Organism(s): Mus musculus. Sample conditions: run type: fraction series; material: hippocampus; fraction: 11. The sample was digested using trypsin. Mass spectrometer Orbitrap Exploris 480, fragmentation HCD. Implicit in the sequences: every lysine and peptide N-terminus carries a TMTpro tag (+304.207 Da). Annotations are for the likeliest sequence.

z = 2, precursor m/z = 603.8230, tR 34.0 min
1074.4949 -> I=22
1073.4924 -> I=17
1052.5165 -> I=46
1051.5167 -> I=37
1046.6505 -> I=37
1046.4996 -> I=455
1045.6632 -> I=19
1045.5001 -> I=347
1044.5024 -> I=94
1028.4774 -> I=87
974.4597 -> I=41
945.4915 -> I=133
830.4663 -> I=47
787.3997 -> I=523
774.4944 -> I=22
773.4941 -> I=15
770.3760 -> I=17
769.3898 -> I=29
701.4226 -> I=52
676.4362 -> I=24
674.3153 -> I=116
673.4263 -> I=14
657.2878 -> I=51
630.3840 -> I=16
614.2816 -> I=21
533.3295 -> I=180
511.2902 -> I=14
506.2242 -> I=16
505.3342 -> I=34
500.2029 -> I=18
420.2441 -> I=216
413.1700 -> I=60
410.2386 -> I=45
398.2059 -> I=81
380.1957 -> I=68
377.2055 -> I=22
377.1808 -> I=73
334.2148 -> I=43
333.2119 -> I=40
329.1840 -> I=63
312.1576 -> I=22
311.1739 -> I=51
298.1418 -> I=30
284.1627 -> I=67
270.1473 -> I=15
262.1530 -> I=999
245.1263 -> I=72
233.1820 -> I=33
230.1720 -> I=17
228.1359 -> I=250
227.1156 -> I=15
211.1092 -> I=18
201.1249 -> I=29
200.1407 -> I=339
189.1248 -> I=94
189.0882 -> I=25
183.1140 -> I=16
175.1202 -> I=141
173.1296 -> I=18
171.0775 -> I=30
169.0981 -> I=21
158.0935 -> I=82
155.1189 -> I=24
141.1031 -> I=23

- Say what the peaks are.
  y1 at 175.1202 | y2 at 262.1530 | y3 at 377.1808 | y4 at 506.2242 | y6 at 674.3153 | y7 at 787.3997 | b1 at 420.2441 | b2 at 533.3295 | b3 at 630.3840 | b4 at 701.4226 | b5 at 830.4663 | b6 at 945.4915 | y1-NH3 at 158.0935 | y2-NH3 at 245.1263 | y6-NH3 at 657.2878 | y7-H2O at 769.3898 | y7-NH3 at 770.3760 | a2 at 505.3342 | a4 at 673.4263 | int. PA-CO at 141.1031 | int. PA at 169.0981 | int. PAE at 298.1418 | int. PAED at 413.1700 | int. PAEDS at 500.2029

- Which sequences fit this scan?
  DLPAEDSR (0.99)

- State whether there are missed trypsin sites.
  None were missed.

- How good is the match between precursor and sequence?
  m/z calculated: 603.8179. Resulting error: +8.4 ppm.

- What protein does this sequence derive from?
  Reticulon-4 receptor-like 2 (Rtn4rl2, Q7M6Z0), residues 350 to 357.

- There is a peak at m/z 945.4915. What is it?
  m/z 945.4915 is labelled b6, which refers to the first 6 residues (DLPAED), charge 1+.